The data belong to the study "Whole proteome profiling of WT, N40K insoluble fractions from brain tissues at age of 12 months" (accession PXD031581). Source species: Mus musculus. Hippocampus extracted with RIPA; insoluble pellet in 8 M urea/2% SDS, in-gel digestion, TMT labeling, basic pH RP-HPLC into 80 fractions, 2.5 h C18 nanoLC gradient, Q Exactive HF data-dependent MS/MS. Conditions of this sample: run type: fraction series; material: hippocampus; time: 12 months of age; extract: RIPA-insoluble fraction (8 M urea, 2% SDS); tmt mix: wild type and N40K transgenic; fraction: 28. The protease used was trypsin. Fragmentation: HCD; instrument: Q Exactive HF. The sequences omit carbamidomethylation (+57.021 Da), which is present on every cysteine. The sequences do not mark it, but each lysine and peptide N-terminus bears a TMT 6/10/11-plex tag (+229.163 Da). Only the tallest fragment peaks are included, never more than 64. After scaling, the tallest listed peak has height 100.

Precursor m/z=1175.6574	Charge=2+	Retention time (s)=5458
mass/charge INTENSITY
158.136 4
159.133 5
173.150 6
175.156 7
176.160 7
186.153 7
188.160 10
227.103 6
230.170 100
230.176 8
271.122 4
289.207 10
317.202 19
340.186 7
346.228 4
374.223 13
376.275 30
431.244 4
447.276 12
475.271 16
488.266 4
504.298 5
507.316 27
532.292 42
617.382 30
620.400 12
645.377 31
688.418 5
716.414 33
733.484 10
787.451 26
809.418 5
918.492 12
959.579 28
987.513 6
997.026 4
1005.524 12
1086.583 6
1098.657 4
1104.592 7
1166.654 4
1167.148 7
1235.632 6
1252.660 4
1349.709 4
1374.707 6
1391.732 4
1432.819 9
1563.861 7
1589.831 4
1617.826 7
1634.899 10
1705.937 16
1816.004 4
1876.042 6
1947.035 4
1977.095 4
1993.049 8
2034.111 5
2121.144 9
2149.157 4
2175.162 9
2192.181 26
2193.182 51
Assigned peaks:
m/z 227.103: internal PE
m/z 230.170: intact tag
m/z 289.207: a1
m/z 317.202: b1
m/z 340.186: internal PEL
m/z 346.228: a2
m/z 374.223: b2
m/z 376.275: y1
m/z 447.276: a3
m/z 475.271: b3
m/z 504.298: a4
m/z 507.316: y2
m/z 532.292: b4
m/z 617.382: a5
m/z 620.400: y3
m/z 645.377: b5
m/z 688.418: a6
m/z 716.414: b6
m/z 733.484: y4
m/z 787.451: b7
m/z 809.418: b14^2
m/z 918.492: b8
m/z 959.579: y6
m/z 987.513: b9-18
m/z 1005.524: b9
m/z 1086.583: b10-18
m/z 1098.657: y7-17
m/z 1104.592: b10
m/z 1166.654: p-18^2
m/z 1167.148: p-17^2
m/z 1235.632: b11
m/z 1374.707: b12-17
m/z 1391.732: b12
m/z 1432.819: y10
m/z 1563.861: y11
m/z 1589.831: a14
m/z 1617.826: b14
m/z 1634.899: y12
m/z 1705.937: y13
m/z 1876.042: y15
m/z 1977.095: y16
m/z 2034.111: y17
Sequence: SGTGIAAMSVMRPELIMK (prob. 0.99)
Mods: only the fixed ones
Share of listed intensity explained: 76%
Source protein: V-type proton ATPase 16 kDa proteolipid subunit c (Atp6v0c, P63082)
Species: Mus musculus
Residues whose order the peaks leave open: P13-E14